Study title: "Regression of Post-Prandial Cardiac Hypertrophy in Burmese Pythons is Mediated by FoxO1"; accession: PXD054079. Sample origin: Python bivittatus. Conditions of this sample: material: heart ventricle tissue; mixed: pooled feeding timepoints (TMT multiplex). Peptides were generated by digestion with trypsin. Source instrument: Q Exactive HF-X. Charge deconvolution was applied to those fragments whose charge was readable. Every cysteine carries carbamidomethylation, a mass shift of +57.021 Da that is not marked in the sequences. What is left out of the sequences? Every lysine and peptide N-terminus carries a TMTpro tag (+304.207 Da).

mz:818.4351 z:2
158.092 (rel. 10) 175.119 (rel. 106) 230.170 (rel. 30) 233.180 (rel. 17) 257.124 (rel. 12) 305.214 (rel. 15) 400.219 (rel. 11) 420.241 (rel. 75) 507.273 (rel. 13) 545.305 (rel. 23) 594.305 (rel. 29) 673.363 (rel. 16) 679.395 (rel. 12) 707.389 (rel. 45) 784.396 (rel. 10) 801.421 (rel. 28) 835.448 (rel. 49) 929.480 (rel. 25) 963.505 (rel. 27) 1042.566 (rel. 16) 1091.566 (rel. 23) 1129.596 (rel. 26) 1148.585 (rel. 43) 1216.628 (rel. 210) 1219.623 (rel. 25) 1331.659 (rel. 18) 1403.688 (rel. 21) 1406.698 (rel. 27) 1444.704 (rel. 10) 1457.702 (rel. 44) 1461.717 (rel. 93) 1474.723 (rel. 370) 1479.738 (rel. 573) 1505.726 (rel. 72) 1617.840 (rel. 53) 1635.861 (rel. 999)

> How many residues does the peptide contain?
Number of residues: 12.

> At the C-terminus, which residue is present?
R, that is, arginine.

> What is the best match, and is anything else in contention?
* DSSLQQQGALER (99%)

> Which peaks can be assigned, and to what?
y1+ = 175.12, y5+ = 545.31, y6+ = 673.36, y7+ = 801.42, y8+ = 929.48, y9+ = 1042.57, y10+ = 1129.60, y11+ = 1216.63, b1+ = 420.24, b2+ = 507.27, b3+ = 594.31, b4+ = 707.39, b5+ = 835.45, b6+ = 963.51, b7+ = 1091.57, b8+ = 1148.59, b9+ = 1219.62, y1-NH3+ = 158.09, y3-NH3+ = 400.22, y7-NH3+ = 784.40, a4+ = 679.40, prec+ = 1635.86, int. QGA = 257.12, cleaved tag = 305.21